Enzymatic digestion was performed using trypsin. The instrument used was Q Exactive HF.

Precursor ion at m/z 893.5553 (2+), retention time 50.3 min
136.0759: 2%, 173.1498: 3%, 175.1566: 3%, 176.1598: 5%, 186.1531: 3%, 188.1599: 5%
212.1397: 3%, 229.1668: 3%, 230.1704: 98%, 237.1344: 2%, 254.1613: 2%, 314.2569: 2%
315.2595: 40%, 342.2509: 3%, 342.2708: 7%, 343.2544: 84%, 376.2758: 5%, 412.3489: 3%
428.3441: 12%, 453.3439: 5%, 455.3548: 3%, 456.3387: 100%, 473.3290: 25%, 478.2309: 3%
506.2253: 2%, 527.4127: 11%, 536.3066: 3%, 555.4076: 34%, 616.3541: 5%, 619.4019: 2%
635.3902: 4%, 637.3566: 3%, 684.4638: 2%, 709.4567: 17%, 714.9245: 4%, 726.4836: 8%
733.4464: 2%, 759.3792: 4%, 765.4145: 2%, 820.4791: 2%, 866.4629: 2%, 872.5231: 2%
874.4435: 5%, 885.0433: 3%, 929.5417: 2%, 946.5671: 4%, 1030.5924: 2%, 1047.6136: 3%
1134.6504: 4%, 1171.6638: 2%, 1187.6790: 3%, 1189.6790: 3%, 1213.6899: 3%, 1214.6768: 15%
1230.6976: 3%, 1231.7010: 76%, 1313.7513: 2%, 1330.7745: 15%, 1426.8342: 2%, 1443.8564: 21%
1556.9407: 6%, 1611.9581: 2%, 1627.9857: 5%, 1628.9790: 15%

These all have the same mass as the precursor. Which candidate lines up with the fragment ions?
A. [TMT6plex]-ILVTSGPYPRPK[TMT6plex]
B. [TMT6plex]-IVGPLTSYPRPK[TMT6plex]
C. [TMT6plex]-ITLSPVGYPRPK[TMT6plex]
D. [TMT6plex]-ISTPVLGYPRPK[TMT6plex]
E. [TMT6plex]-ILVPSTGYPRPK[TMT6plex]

Answer: E
The number of matched b and y ions is 10 for A, 5 for B, 6 for C, 6 for D and 13 for E.

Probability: 99%
Peaks accounted for: 136.0759 Y immonium; 230.1704 intact tag; 254.1613 PR internal; 315.2595 a1; 343.2544 b1; 376.2758 y1; 428.3441 a2; 456.3387 b2; 473.3290 y2; 506.2253 PSTGY internal; 527.4127 a3; 555.4076 b3; 616.3541 y9^2; 709.4567 y4-NH3; 726.4836 y4; 872.5231 y5-NH3; 885.0433 precursor-NH3^2; 929.5417 y6-NH3; 946.5671 y6; 1030.5924 y7-NH3; 1047.6136 y7; 1134.6504 y8; 1213.6899 y9-H2O; 1214.6768 y9-NH3; 1231.7010 y9; 1313.7513 y10-NH3; 1330.7745 y10; 1426.8342 y11-NH3; 1443.8564 y11
Further peaks fit a co-eluting peptide: [TMT6plex]-IIYGGSVTGATC[Carbamidomethyl]K[TMT6plex] [z=2] - 536.3066 y2; 619.4019 b3; 637.3566 y3; 733.4464 b5; 765.4145 y5; 820.4791 b6; 866.4629 y6